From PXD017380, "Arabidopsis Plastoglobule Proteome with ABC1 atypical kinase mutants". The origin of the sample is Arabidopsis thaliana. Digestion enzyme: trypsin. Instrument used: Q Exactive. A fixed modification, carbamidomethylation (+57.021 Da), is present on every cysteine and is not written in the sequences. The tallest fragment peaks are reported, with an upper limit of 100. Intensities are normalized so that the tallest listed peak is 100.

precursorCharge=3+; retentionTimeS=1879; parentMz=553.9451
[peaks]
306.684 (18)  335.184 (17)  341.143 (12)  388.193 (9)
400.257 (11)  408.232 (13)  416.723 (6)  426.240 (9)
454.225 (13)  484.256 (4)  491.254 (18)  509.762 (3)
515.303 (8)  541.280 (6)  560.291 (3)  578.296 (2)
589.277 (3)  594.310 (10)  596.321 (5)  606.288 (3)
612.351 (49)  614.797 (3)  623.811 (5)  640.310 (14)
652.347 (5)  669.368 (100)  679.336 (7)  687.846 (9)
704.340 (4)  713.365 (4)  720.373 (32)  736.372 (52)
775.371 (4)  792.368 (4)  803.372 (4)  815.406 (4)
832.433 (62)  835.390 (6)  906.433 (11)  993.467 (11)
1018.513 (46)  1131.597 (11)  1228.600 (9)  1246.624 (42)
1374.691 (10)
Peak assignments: 515.303 -> y4, 612.351 -> y5, 669.368 -> y6, 335.184 -> y6 2+, 832.433 -> y7, 416.723 -> y7 2+, 1018.513 -> y8, 509.762 -> y8 2+, 1131.597 -> y9, 1246.624 -> y10, 623.811 -> y10 2+, 1374.691 -> y11, 687.846 -> y11 2+, 736.372 -> y12 2+, 491.254 -> y12 3+, 652.347 -> y6-NH3, 815.406 -> y7-NH3, 1228.600 -> y10-H2O, 679.336 -> y11-NH3 2+, 640.310 -> internal-PQS(fo)IW, 803.372 -> internal-PQS(fo)IWY
Best candidate: STPQS(fo)IWYGPDRPK
Estimated confidence: strong, 90%
Mods: formylation on S5
Formula: C75H110N20O23
Theoretical neutral mass: 1658.8053 Da
Explained intensity: 71%
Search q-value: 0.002
Precursor neutral mass: 1658.813 Da
Order not fixed by the main ion series: S1-T2, D11-K14